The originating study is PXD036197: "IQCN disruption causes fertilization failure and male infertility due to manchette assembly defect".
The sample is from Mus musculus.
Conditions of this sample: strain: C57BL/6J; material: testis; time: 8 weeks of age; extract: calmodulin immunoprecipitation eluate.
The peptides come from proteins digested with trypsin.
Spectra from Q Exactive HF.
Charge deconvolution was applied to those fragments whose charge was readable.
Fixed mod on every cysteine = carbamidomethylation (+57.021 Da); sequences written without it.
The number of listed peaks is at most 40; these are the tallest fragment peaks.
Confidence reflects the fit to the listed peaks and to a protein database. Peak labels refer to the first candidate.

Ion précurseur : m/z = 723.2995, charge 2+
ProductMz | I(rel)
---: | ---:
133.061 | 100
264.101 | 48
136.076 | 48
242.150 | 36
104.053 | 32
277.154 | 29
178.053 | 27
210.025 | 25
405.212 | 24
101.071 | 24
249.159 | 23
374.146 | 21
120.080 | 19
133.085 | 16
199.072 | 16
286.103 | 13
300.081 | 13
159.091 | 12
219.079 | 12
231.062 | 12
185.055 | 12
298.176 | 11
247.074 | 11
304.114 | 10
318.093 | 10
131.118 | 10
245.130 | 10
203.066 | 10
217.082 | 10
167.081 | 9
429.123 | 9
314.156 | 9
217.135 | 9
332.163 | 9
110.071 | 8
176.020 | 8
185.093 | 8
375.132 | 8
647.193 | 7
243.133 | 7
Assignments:
133.06: y1 +N
264.10: y2 +M
231.06: b2 +DD
318.09: b3 +S
247.07: y2-NH3
374.15: y3-H2O
375.13: y3-NH3
300.08: b3-H2O
429.12: b4-H2O
647.19: b6-H2O
203.07: a2
199.07: internal-SE-H2O
217.08: internal-SE
217.14: internal-ML-CO
219.08: internal-SM
242.15: internal-LQ
245.13: internal-ML
249.16: internal-LY-CO
277.15: internal-LY
286.10: internal-SES-H2O
304.11: internal-SES
314.16: internal-SML-H2O
332.16: internal-SML
405.21: internal-YLQ
101.07: imm. Q
104.05: imm. M
136.08: imm. Y
Suggested sequence: DDSESMLYLQMN
Reliability: likely, 80%